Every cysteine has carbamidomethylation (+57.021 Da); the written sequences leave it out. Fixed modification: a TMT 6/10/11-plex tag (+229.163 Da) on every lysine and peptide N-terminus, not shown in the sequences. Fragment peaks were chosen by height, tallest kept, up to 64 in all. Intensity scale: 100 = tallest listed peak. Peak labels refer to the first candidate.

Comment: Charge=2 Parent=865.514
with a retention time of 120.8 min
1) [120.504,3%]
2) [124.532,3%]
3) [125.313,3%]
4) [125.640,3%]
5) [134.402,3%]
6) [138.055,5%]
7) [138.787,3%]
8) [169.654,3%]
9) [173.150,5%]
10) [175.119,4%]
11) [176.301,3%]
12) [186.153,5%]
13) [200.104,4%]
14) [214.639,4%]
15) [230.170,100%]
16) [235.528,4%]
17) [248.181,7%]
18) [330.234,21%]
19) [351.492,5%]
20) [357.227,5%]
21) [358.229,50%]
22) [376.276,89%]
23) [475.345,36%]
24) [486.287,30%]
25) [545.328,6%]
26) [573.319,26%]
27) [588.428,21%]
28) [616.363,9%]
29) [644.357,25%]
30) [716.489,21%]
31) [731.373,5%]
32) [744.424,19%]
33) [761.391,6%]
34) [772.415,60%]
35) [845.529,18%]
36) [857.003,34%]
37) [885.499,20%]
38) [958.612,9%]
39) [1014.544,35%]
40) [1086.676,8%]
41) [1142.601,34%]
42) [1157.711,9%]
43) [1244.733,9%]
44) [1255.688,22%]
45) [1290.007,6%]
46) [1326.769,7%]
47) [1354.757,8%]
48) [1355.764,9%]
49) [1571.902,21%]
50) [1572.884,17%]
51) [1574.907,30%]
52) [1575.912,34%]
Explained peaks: internal-AQ at 200.104; intact tag at 230.170; a1 at 330.234; b1 at 358.229; y1 at 376.276; y2 at 475.345; b2 at 486.287; a3 at 545.328; b3 at 573.319; y3 at 588.428; a4 at 616.363; b4 at 644.357; y4 at 716.489; a5 at 744.424; b5 at 772.415; y5 at 845.529; p-NH3²⁺ at 857.003; b6 at 885.499; y6 at 958.612; b7 at 1014.544; y7 at 1086.676; b8 at 1142.601; y8 at 1157.711; y9 at 1244.733; b9 at 1255.688; b10 at 1354.757; y10-NH3 at 1355.764
Likeliest peptide: QQSAQLEQLVK
Confidence: confident
Mods: only the fixed ones
Elemental formula: C70[13C]8H134N18[15N]2O23
Calculated monoisotopic mass: 1729.0140 Da
Protein: FYVE and coiled-coil domain-containing protein 1 (FYCO1, Q9BQS8)
Species: Homo sapiens
Residues the ladder does not order: none

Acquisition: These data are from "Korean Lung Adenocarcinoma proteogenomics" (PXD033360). Species sampled: Homo sapiens. Sample details: material: lung tissue; clinical group: never-smoker lung adenocarcinoma without EGFR or ALK alteration; extract: tryptic peptides, high-pH reversed-phase fraction, global proteome; fraction: 12. Protease for the digest: trypsin. The peptide ions were fragmented by HCD; the mass spectrometer was Q Exactive.